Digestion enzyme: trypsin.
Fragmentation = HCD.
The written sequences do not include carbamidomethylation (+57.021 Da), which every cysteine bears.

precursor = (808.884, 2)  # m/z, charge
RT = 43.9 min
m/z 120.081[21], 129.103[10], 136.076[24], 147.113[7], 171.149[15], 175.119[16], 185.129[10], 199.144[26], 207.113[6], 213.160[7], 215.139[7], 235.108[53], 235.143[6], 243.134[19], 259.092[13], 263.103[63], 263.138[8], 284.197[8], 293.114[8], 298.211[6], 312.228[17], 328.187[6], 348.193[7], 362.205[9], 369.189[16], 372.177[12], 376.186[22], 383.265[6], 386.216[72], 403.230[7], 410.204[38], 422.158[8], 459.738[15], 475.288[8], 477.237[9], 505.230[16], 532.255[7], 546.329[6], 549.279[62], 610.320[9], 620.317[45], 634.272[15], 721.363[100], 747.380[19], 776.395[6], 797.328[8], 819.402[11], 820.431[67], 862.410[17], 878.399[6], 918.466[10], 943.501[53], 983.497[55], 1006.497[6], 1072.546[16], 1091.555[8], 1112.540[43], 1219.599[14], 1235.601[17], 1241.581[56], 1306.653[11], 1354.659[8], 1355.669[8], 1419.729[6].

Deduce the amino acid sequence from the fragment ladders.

Precursor m/z 808.884 at 2+ works out to 1615.753 Da neutral mass.

With water plus a proton (19.018) as the starting point, the y ladder from the C-terminus reads:
y1 175.119: +156.101 = R
y3 386.216: +211.097 = a mass that would fit N + P
y4 549.279: +163.063 = Y
y5 620.317: +71.038 = A
y6 721.363: +101.046 = T
y7 820.431: +99.068 = V
y8 983.497: +163.066 = Y
y9 1112.540: +129.043 = E
y10 1241.581: +129.041 = E
y11 1354.659: +113.078 = L/I
Between the last y ion and the whole peptide (MH+): 262.10 = a mass that would fit D + F

The b ions, taken from the N-terminus, build up from a proton (1.007):
b2 263.103: +262.096 = a mass that would fit D + F, or M + M
b3 376.186: +113.083 = L/I
b4 505.230: +129.044 = E
b5 634.272: +129.042 = E

Sequence with mass gaps: <262.096>LEEYVTAY<211.097>R. Each L may be isoleucine.

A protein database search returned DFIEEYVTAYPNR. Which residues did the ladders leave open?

262.096: DF, 262.095 by calculation
211.097: PN, 211.096 by calculation
Its calculated mass is 1615.752 Da, and the precursor gives 1615.753.

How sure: firm
Fragment assignments:
* 175.119 = y1 +R
* 386.216 = y3 +PN
* 549.279 = y4 +Y
* 620.317 = y5 +A
* 721.363 = y6 +T
* 820.431 = y7 +V
* 983.497 = y8 +Y
* 1112.540 = y9 +E
* 1241.581 = y10 +E
* 1354.659 = y11 +I
* 263.103 = b2 +DF
* 376.186 = b3 +I
* 505.230 = b4 +E
* 634.272 = b5 +E
* 369.189 = y3-NH3
* 532.255 = y4-NH3
* 878.399 = b7-H2O
* 235.108 = a2
* 348.193 = a3
* 477.237 = a4
* 215.139 = internal IE-CO
* 235.143 = internal YV-CO
* 243.134 = internal IE
* 259.092 = internal EE
* 263.138 = internal YV
* 293.114 = internal EY
* 372.177 = internal IEE
* 422.158 = internal EEY
* 120.081 = immonium F
* 136.076 = immonium Y
* 1355.669 = y11 iso1